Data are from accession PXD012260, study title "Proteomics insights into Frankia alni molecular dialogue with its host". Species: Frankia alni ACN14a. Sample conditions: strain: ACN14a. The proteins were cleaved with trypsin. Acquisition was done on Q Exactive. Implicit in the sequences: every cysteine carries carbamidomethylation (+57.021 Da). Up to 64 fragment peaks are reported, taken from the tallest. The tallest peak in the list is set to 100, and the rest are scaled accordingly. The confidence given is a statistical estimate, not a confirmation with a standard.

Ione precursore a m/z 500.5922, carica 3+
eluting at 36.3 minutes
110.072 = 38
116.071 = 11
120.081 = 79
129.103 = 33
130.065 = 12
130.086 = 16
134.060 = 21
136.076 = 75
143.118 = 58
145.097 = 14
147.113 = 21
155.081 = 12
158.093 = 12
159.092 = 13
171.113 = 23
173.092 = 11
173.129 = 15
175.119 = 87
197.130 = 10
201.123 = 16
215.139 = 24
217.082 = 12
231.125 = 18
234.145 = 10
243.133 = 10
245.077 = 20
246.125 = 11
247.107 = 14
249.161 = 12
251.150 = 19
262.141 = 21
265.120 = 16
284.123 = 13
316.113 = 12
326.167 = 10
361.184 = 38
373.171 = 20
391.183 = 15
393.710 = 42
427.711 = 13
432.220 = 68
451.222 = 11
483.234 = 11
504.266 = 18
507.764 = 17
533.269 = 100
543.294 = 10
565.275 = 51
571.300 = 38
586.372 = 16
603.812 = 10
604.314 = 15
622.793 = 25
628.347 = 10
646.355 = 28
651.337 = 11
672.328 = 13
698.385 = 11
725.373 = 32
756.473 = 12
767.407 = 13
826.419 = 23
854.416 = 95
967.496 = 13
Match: WRVEPGELTAADR [high, 99%]
Modified residues: none | Formula: C65H102N20O21 | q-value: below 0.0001 | Taxon: Frankia alni | Residues the ladder does not order: W1-E4, P5-G6, A11-D12
Fragment assignments: 533.269 = y5 | 854.416 = b7 | 175.119 = y1 | 432.220 = y4 | 571.300 = b4 | 361.184 = y3 | 725.373 = b6 | 646.355 = y6 | 826.419 = a7 | 159.092 = immonium W | 967.496 = b8 | 427.711 = b7(2+) | 284.123 = EPG internal | 158.093 = y1-17 | 628.347 = y6-18